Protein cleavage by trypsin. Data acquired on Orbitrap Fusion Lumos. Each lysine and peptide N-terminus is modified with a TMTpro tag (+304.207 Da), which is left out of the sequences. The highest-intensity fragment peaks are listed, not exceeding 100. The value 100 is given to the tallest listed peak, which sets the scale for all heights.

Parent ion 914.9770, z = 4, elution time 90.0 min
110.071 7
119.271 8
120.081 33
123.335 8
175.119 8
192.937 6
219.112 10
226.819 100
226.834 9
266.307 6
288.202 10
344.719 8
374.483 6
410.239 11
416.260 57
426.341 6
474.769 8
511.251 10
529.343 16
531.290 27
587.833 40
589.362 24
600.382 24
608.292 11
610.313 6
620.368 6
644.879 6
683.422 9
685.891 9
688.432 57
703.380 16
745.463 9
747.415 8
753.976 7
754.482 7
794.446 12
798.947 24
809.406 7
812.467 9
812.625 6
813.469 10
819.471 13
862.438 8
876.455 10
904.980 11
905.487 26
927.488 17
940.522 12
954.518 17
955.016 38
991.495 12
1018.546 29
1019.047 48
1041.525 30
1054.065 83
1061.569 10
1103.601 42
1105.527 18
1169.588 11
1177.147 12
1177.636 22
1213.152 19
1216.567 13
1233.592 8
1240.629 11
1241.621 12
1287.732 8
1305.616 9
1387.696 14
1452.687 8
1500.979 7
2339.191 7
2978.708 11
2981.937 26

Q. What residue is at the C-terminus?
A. Residue: arginine (R).

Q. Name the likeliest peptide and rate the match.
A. GLNVMQNLLTAHPDVQAVFAQNDEM(ox)ALGALR
Assignment confidence: high

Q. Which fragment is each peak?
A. [(175.119, "y(1)"), (288.202, "y(2)"), (416.260, "y(4)"), (529.343, "y(5)"), (600.382, "y(6)"), (747.415, "y(7)"), (876.455, "y(8)"), (991.495, "y(9)"), (1105.527, "y(10)"), (1233.592, "y(11)"), (589.362, "b(3)"), (688.432, "b(4)"), (819.471, "b(5)"), (1061.569, "b(7)"), (1287.732, "b(9)"), (798.947, "b(12)²⁺"), (904.980, "b(14)²⁺"), (954.518, "b(15)²⁺"), (1018.546, "b(16)²⁺"), (1054.065, "b(17)²⁺"), (1103.601, "b(18)²⁺"), (1177.147, "b(19)²⁺"), (683.422, "y(7)-CH4SO"), (927.488, "y(9)-CH4SO"), (1041.525, "y(10)-CH4SO"), (1169.588, "y(11)-CH4SO"), (1216.567, "y(11)-NH3"), (608.292, "y(11)-H2O²⁺"), (1240.629, "y(12)-CH4SO"), (1387.696, "y(13)-CH4SO"), (219.112, "int(FA)"), (511.251, "int(PDVQA)"), (610.313, "int(PDVQAV)"), (110.071, "immonium H"), (120.081, "immonium F"), (955.016, "b(15)²⁺ M+1"), (1019.047, "b(16)²⁺ M+1")]

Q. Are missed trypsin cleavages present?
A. No missed sites.

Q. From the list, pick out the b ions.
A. b3, b4, b5, b7, b9, b12, b14, b15, b16, b17, b18 and b19.